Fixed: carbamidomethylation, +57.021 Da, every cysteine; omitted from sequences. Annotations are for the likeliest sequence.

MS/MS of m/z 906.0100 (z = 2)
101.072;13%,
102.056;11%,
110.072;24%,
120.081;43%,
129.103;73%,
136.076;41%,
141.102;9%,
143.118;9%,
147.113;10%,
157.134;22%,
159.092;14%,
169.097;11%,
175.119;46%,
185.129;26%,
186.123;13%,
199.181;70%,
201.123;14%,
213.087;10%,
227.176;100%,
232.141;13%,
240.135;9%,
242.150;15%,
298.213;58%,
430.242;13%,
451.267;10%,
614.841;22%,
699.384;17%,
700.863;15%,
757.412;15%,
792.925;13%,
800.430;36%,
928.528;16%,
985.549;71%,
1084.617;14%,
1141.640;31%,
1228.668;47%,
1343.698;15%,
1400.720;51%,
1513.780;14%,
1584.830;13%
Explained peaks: y1 +R at 175.119 | y3 +LY at 451.267 | y5 +TF at 699.384 | y6 +T at 800.430 | y7 +K at 928.528 | y8 +G at 985.549 | y9 +V at 1084.617 | y10 +G at 1141.640 | y11 +S at 1228.668 | y11++ at 614.841 | y12 +D at 1343.698 | y13 +G at 1400.720 | y13++ at 700.863 | y14++ +L at 757.412 | y15 +A at 1584.830 | y15++ at 792.925 | b2 +LL at 227.176 | b3 +A at 298.213 | a2 at 199.181 | int(LA-CO) at 157.134 | int(LA) at 185.129 | int(GK) at 186.123 | int(ALG) at 242.150 | immonium F at 120.081 | immonium Y at 136.076
Best hit: LLALGDSGVGKTTFLYR, confident, 99%
Mods: none
Molecular formula: C83H135N21O24
Calculated mass: 1809.9989 Da
Error: +3.6 ppm
Share of listed intensity explained: 77%
Source protein: Ras-related protein Rab-27B (RAB27B, O00194)
Position in protein: 12-28
Neutral mass: 1810.005 Da
Order taken from the database: T13-F14, L15-Y16

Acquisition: The sample was obtained from Homo sapiens. Sample conditions: material: peripheral blood mononuclear cells; treatment: inflammatory stimulation; extract: cytoplasmic protein fraction; method: Q Exactive, shotgun LC-MS/MS. The peptides result from digestion with trypsin. Fragmented using HCD.